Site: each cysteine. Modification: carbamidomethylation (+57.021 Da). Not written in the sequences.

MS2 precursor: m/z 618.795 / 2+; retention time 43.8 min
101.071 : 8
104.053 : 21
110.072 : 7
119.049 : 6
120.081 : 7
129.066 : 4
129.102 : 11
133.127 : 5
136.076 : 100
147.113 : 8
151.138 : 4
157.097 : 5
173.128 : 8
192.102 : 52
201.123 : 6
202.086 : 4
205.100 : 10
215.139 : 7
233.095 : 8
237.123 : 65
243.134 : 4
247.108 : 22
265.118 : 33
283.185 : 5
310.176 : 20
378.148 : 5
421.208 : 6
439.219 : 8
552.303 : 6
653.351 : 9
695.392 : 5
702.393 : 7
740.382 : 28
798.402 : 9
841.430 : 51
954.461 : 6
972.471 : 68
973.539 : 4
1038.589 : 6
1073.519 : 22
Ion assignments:
147.113 → y1 +K
310.176 → y2 +Y
439.219 → y3 +E
552.303 → y4 +L
653.351 → y5 +T
740.382 → y6 +S
841.430 → y7 +T
972.471 → y8 +M
1073.519 → y9 +T
265.118 → b2 +YT
129.102 → y1-18
421.208 → y3-18
954.461 → y8-18
247.108 → b2-18
378.148 → b3-18
237.123 → a2
205.100 → internal TM-28
215.139 → internal TL
233.095 → internal TM
243.134 → internal LE
104.053 → imm. M
136.076 → imm. Y
Peptide call: YTMTSTLEYK (confidence 99%)
PTMs: none
Monoisotopic mass: 1235.5744 Da

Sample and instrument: Organism: Homo sapiens. Sample details: strain: SH-SY5Y; material: cells; genotype: tetracycline-inducible TrkA expression, induced; treatment: NGF, unstimulated control (SILAC mix); method: Q Exactive, triple SILAC labelling; silac time points: 0, 10, 45 min. Acquired with HCD fragmentation.